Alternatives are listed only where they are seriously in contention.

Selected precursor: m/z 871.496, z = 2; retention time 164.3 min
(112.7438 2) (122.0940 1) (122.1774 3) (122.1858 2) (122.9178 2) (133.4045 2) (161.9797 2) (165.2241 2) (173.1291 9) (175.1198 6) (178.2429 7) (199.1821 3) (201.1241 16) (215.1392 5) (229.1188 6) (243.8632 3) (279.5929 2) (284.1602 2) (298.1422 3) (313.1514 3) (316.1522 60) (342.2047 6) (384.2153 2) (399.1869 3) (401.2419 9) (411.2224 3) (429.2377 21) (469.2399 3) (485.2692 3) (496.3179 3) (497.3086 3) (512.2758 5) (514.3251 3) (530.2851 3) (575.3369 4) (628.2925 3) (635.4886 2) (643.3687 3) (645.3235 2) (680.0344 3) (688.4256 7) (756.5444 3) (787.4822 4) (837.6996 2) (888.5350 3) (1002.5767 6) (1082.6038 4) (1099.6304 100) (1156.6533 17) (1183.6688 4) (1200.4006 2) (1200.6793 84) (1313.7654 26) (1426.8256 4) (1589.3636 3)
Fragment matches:
y1: 175.1198
y4: 575.3369
y6: 787.4822
y7: 888.5350
y8: 1002.5767
y9: 1099.6304
y10: 1200.6793
y11: 1313.7654
b2: 201.1241
b3: 316.1522
b4: 429.2377
b6: 643.3687
y9-NH3: 1082.6038
b3-H2O: 298.1422
b4-H2O: 411.2224
a2: 173.1291
a4: 401.2419
internal IT: 215.1392
internal LD: 229.1188
internal TPN: 313.1514
internal LDL: 342.2047
Sequence: SLDLITPNTVLTWIR, 0.99
Mods: none; Matched intensity: 77%; Bond coverage: 10 of 14; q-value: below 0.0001; Protein's organism: Caenorhabditis elegans; Residues whose order the peaks leave open: S1-L2, V10-L11, T12-I14

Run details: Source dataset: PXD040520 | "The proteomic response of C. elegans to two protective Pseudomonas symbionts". Sample from Caenorhabditis elegans. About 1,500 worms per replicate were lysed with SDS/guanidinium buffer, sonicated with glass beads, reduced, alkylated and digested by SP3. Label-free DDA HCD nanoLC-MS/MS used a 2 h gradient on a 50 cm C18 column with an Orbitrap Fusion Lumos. Experimental condition: material: whole body; genotype: wild type; treatment: Pseudomonas lurida MYb11; time: 12 h post L4 (young adult); medium: peptone-free medium plates. Proteolysis: trypsin. Spectra were acquired by HCD fragmentation; the instrument was Orbitrap Fusion Lumos.